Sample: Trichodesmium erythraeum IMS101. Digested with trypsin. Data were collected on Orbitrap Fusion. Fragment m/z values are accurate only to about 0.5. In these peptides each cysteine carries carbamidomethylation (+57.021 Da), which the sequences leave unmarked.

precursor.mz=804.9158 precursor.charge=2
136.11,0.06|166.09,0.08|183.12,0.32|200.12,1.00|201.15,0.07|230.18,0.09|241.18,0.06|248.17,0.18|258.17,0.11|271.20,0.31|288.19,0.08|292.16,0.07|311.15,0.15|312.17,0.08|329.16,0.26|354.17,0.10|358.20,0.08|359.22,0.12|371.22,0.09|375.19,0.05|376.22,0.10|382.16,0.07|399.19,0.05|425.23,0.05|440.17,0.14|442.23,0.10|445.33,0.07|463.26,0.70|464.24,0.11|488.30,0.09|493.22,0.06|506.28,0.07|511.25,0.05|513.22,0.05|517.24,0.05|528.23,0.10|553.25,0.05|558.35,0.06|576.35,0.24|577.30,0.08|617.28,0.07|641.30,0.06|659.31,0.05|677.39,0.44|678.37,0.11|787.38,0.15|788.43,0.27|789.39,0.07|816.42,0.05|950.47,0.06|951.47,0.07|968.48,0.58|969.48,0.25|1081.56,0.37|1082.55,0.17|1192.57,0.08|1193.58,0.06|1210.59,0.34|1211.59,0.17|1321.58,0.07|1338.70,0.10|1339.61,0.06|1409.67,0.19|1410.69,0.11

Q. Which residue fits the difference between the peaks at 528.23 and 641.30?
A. The observed gap, 113.07, agrees with the residue mass of leucine or isoleucine (L/I), 113.08.

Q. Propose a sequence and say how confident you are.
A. AQAQELYQTISQTK, very high, 99%

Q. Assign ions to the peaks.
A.
mz,ion
136.11,imm Y
183.12,b2-NH3
200.12,b2
230.18,y2-H2O
248.17,y2
271.20,b3
358.20,y3-H2O
359.22,y3-NH3
371.22,a4
376.22,y3
382.16,b4-NH3
399.19,b4
445.33,y4-H2O
463.26,y4
464.24,y4 iso1
511.25,b5-NH3
528.23,b5
558.35,y5-H2O
576.35,y5
577.30,y5 iso1
641.30,b6
659.31,y6-H2O
677.39,y6
678.37,y6 iso1
787.38,b7-NH3
788.43,y7-NH3
789.39,y7-NH3 iso1
950.47,y8-H2O
951.47,y8-NH3
968.48,y8
969.48,y8 iso1
1081.56,y9
1082.55,y9 iso1
1192.57,y10-H2O
1210.59,y10
1211.59,y10 iso1
1321.58,y11-NH3
1338.70,y11
1339.61,y11 iso1
1409.67,y12
1410.69,y12 iso1